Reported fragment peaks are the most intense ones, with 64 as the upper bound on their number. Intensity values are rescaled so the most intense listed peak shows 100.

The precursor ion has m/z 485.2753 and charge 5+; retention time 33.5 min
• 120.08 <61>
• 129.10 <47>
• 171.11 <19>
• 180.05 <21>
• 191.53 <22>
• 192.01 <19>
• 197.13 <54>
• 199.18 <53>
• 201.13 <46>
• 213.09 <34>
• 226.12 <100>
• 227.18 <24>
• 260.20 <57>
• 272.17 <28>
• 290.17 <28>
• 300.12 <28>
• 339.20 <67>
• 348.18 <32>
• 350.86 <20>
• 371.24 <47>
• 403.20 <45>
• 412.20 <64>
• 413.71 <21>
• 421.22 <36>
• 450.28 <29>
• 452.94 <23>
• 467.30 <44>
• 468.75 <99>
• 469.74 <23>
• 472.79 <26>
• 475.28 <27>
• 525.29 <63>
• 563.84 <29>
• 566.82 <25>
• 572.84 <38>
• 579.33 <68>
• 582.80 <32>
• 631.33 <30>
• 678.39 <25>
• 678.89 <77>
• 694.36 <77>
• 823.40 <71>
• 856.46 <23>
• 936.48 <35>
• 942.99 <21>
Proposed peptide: QILVEKHLISPDLLEN(deam)FERK (90%)
PTMs: deamidation on N16 | Matched intensity: 61% | From protein: Protein-arginine kinase (mcsB, A0A6N7IQW2) | Position in protein: 87-106
Explained peaks: {"imm. F": 120.08, "y1-H2O": 129.10, "IL-CO internal": 199.18, "IS internal": 201.13, "PD internal": 213.09, "IL internal": 227.18, "y4++": 290.17, "SPD internal": 300.12, "y6-H2O++": 403.20, "y6++": 412.20, "y10+++": 421.22, "y7++": 468.75, "b8-NH3++": 472.79, "y8++": 525.29, "b10-NH3++": 572.84, "y4": 579.33, "y9++": 582.80, "y10++": 631.33, "b12-H2O++": 678.39, "b12-NH3++": 678.89, "y5": 694.36, "y6": 823.40, "y14++": 856.46, "y7": 936.48}

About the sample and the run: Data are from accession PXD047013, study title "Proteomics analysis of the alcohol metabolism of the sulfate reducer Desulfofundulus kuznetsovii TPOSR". Sample from Desulfofundulus sp. TPOSR. Experimental condition: strain: TPOSR (DSM 110707); genome: GCF_011393055.1; material: cells; treatment: lactate (20 mM) as electron donor; time: mid-exponential phase. Proteins were cut into peptides with trypsin. Instrument used: Orbitrap Exploris 480. Fragmentation used: HCD.